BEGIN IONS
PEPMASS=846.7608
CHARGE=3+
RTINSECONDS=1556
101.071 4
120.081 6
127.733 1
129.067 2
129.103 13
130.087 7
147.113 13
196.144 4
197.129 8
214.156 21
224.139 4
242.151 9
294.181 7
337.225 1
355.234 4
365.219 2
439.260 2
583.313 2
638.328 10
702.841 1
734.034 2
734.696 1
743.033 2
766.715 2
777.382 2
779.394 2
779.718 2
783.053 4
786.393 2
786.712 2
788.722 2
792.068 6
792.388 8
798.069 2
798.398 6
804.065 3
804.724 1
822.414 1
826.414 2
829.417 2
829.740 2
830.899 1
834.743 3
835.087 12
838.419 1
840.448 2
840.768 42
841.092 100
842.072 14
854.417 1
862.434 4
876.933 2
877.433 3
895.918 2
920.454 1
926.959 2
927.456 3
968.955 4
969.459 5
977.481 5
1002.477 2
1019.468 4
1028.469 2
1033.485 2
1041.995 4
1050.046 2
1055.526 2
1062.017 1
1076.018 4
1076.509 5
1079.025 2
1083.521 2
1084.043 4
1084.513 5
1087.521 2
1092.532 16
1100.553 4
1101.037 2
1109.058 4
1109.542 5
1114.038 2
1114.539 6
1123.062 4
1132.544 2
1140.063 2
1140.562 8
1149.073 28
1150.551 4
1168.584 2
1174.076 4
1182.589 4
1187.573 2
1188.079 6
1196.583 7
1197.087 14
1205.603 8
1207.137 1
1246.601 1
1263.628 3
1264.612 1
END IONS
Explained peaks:
ion	m/z
a1	101.07
F immonium	120.08
y1-H2O	129.10
y1-NH3	130.09
y1	147.11
a2	214.16
b2-H2O	224.14
b2	242.15
y2	294.18
b3-H2O	337.23
b3	355.23
y3	365.22
b4-NH3	439.26
y10²⁺	638.33
y11²⁺	702.84
b7-NH3	798.40
parent-H2O³⁺	840.77
parent-NH3³⁺	841.09
y13²⁺	862.43
b14²⁺	920.45
y14²⁺	926.96
y14²⁺ M+1	927.46
y15-NH3²⁺	968.96
y15-NH3²⁺ M+1	969.46
y15²⁺	977.48
y16-NH3²⁺	1033.49
y16²⁺	1042.00
b17-NH3²⁺	1079.03
y17-H2O²⁺	1083.52
b17²⁺	1087.52
y17²⁺	1092.53
b18-H2O²⁺	1114.04
b18-NH3²⁺	1114.54
b18²⁺	1123.06
y18-H2O²⁺	1140.06
y18-NH3²⁺	1140.56
y18²⁺	1149.07
b19-H2O²⁺	1187.57
b19-NH3²⁺	1188.08
b19²⁺	1196.58
y19-NH3²⁺	1197.09
y19²⁺	1205.60
b10-NH3	1246.60
b10	1263.63
Peptide: QLLTETEYREYREKYGNAFK (99%)
PTMs: none
Formula: C114H172N30O36
Cleavages seen: 13 of 19
Protein match: DNA-directed RNA polymerase subunit beta' (rpoC, A0A1M6LZ86)
Residues whose order the peaks leave open: Y8-R9, Y11-K14, Y15-N17

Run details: Species of origin: Desulfofundulus sp. TPOSR. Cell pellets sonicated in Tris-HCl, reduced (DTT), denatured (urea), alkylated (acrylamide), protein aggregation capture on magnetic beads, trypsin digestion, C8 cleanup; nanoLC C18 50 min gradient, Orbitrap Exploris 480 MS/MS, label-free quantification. Conditions of this sample: strain: TPOSR (DSM 110707); genome: GCF_011393055.1; material: cells; treatment: lactate (20 mM) as electron donor; time: mid-exponential phase. Proteins were digested with trypsin. MS2 spectra: HCD, acquired on Orbitrap Exploris 480.